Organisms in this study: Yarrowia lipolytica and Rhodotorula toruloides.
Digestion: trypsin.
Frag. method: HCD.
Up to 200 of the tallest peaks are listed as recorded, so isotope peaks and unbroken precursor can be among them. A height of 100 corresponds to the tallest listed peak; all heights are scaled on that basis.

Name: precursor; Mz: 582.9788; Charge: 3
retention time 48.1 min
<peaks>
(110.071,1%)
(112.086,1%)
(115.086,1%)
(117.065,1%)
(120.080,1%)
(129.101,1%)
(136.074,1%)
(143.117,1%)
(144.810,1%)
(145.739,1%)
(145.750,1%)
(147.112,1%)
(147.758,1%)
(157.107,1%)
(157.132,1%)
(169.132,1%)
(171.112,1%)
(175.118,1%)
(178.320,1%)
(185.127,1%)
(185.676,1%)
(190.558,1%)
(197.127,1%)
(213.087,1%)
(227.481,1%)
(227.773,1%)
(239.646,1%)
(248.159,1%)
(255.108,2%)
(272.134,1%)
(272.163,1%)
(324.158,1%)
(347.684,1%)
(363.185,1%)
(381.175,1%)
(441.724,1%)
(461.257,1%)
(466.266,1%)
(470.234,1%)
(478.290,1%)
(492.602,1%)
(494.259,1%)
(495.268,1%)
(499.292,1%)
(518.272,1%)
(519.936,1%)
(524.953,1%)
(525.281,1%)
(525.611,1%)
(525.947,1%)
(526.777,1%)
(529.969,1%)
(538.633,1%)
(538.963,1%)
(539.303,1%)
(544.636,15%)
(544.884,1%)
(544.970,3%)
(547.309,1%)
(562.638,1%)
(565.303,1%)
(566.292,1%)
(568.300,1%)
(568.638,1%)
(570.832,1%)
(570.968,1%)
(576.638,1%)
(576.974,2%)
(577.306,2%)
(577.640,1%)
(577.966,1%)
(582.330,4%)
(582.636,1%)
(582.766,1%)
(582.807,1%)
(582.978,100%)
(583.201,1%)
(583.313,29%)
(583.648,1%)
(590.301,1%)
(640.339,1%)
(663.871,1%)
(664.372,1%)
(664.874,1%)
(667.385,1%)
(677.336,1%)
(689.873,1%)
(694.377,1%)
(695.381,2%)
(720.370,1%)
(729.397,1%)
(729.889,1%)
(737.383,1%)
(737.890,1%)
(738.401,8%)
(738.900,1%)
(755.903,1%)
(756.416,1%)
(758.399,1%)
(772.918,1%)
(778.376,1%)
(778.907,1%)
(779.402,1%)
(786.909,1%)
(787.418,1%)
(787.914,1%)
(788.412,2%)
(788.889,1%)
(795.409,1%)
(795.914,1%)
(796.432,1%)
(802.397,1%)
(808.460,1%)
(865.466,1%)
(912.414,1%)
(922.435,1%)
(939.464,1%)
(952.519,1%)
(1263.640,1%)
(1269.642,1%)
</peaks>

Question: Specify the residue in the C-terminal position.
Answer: Arginine, symbol R.

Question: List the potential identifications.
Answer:
- DRPVGGLLGSTSEFRR	99%

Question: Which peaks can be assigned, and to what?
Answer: 112.09 -> imm R-NH3 | 120.08 -> imm F | 143.12 -> int. GL-CO | 157.11 -> y(1)-H2O | 169.13 -> int. PV-CO | 171.11 -> int. GL | 175.12 -> y(1) | 197.13 -> int. PV | 239.65 -> y(3)²⁺ | 255.11 -> b(2)-NH3 | 272.13 -> b(2) | 347.68 -> y(5)²⁺ | 441.72 -> y(7)²⁺ | 461.26 -> y(3)-NH3 | 470.23 -> y(8)²⁺ | 478.29 -> y(3) | 492.60 -> y(14)³⁺ | 525.28 -> b(5) | 526.78 -> y(9)²⁺ | 544.64 -> y(15)³⁺ | 544.97 -> y(15)³⁺ iso1 | 576.97 -> precursor-H2O³⁺ | 577.31 -> precursor-H2O³⁺ iso1 | 577.64 -> precursor-H2O³⁺ iso2 | 582.98 -> precursor³⁺ | 583.31 -> precursor³⁺ iso1 | 583.65 -> precursor³⁺ iso2 | 590.30 -> y(4)-NH3 | 640.34 -> y(12)²⁺ | 667.39 -> a(7) | 677.34 -> y(5)-NH3 | 689.87 -> y(13)²⁺ | 695.38 -> b(7) | 729.40 -> y(14)-H2O²⁺ | 729.89 -> y(14)-NH3²⁺ | 738.40 -> y(14)²⁺ | 738.90 -> y(14)²⁺ iso1 | 778.38 -> y(6)-NH3 | 786.91 -> b(15)²⁺ | 795.41 -> y(6) | 808.46 -> b(8) | 922.44 -> y(8)-NH3 | 939.46 -> y(8) | 952.52 -> b(10) | 1269.64 -> b(13)